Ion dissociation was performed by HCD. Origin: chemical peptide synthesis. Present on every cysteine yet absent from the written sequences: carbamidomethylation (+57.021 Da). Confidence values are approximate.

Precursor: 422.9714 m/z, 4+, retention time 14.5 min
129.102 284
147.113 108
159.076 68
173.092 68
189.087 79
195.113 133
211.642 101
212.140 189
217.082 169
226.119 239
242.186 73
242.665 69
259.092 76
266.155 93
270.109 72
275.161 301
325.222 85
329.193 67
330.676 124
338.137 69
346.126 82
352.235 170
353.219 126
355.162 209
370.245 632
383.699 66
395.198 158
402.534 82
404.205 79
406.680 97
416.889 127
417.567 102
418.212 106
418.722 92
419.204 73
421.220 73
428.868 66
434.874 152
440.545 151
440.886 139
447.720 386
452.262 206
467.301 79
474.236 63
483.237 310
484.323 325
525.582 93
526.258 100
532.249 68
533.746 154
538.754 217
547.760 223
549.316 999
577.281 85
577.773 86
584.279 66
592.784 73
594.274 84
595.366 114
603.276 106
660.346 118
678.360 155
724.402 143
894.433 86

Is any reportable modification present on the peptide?
The answer is no.

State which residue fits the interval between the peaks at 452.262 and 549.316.
The difference is 97.054, which corresponds to proline (P), residue mass 97.053.

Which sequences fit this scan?
KIQPQEASEEPPAHK (99%)

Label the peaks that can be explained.
129.102  y1-H2O
147.113  y1
159.076  internal AS
189.087  internal SE-CO
195.113  internal PP
217.082  internal SE
226.119  internal QP
242.186  b2
259.092  internal EE
275.161  y5++
330.676  y6-H2O++
346.126  internal SEE
352.235  b3-H2O
353.219  b3-NH3
355.162  internal PQE
370.245  b3
395.198  y7-H2O++
404.205  y7++
440.545  y12+++
447.720  y8++
452.262  y4
467.301  b4
474.236  y9-H2O++
483.237  y9++
538.754  y10-H2O++
547.760  y10++
549.316  y5
603.276  y11-NH3++
660.346  y6-H2O
678.360  y6
724.402  b6
894.433  y8

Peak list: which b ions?
b2, b3, b4 and b6.

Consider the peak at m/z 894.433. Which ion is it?
m/z: 894.433 | Ion: y8 | Description: the last 8 residues (SEEPPAHK), charge 1+

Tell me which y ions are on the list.
y1, y4, y5, y6, y7, y8, y9, y10 and y12.

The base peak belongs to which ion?
The ion at m/z 549.316 is y5, corresponding to the last 5 residues (PPAHK), charge 1+.